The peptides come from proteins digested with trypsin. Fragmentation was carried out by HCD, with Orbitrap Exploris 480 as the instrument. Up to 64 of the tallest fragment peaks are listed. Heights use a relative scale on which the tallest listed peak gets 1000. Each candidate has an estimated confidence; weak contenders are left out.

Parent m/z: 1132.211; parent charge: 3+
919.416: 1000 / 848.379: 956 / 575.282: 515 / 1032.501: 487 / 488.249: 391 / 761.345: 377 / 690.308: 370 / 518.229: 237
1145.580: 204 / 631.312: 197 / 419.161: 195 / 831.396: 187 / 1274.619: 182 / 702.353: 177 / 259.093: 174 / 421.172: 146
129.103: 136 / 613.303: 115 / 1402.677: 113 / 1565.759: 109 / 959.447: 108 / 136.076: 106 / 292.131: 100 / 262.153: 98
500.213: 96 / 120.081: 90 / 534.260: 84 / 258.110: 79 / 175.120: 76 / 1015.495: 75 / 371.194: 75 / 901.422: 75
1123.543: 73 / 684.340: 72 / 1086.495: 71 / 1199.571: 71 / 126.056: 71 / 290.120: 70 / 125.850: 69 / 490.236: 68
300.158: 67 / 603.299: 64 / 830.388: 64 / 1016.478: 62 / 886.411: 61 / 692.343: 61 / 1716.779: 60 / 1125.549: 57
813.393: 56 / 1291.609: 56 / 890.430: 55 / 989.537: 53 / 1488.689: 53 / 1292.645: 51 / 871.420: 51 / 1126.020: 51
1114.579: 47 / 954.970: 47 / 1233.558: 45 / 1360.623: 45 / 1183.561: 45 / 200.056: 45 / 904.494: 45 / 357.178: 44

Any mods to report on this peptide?
No, nothing to report.

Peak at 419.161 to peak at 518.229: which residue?
Gap: 99.068 | Match: valine (V) | Residue mass: 99.068

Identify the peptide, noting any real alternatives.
{"SMAEVLAEQGDTQGALDIYQELLASADSPESR": "99%"}

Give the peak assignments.
Imm-Y (136.076) | y1+ (175.120) | EQ internal (258.110) | y2+ (262.153) | b3+ (290.120) | YQ internal (292.131) | AEV internal (300.158) | GALD internal (357.178) | QEL internal (371.194) | b4+ (419.161) | YQE internal (421.172) | y4+ (488.249) | a5+ (490.236) | b5-H2O+ (500.213) | b5+ (518.229) | IYQE internal (534.260) | y5+ (575.282) | b6-H2O+ (613.303) | b6+ (631.312) | b7-H2O+ (684.340) | y6+ (690.308) | b7+ (702.353) | y7+ (761.345) | b8-H2O+ (813.393) | b8+ (831.396) | y8+ (848.379) | y9+ (919.416) | b9+ (959.447) | b10+ (1016.478) | y10+ (1032.501) | y21-H2O++ (1123.543) | y11+ (1145.580) | y12+ (1274.619) | b13+ (1360.623) | y13+ (1402.677) | b15+ (1488.689) | y14+ (1565.759) | b17+ (1716.779)

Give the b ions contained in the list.
b3, b4, b5, b6, b7, b8, b9, b10, b13, b15 and b17.

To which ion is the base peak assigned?
m/z 919.416 = y9+; the last 9 residues (ASADSPESR), charge 1+.

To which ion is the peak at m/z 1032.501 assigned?
Peak m/z 1032.501 -> y10+: the last 10 residues (LASADSPESR), charge 1+.